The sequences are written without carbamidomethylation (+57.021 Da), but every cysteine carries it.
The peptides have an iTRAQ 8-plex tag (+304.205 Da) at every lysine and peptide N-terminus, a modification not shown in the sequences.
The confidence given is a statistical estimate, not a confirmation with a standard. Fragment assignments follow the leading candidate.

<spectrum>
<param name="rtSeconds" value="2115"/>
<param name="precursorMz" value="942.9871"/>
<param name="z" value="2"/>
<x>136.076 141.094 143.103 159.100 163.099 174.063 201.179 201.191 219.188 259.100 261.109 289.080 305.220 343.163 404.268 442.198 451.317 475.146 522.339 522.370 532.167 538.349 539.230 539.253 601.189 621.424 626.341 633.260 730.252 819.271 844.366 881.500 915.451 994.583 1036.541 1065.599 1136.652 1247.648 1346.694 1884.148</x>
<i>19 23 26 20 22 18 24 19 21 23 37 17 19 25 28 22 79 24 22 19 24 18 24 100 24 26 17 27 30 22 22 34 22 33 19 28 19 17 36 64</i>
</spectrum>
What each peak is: y3 +PYY at 442.20 | y4 +P at 539.25 | b7 at 1036.54 | b9 +PN at 1247.65 | b10 +V at 1346.69 | imm(Y) at 136.08
Sequences that fit:
1) VPPGSMYPNVPPYY (prob. 90%)
PTMs: only the fixed ones
Cleavages seen: 4 of 13
Precursor neutral mass: 1883.960 Da

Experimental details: The biological source of the sample is Arachis hypogaea. Proteomic identification and quantitation of peanut shells under different treatment conditions. Samples were iTRAQ-labelled, pooled into two multiplexed sets, and each set was separated into high-pH reversed-phase fractions analysed by LC-MS/MS. Experimental condition: run type: fraction series; material: shell; extract: high-pH reversed-phase peptide fraction; itraq channels: mixed treatment conditions. Proteins were proteolysed with trypsin. The peptides were measured on TripleTOF 5600.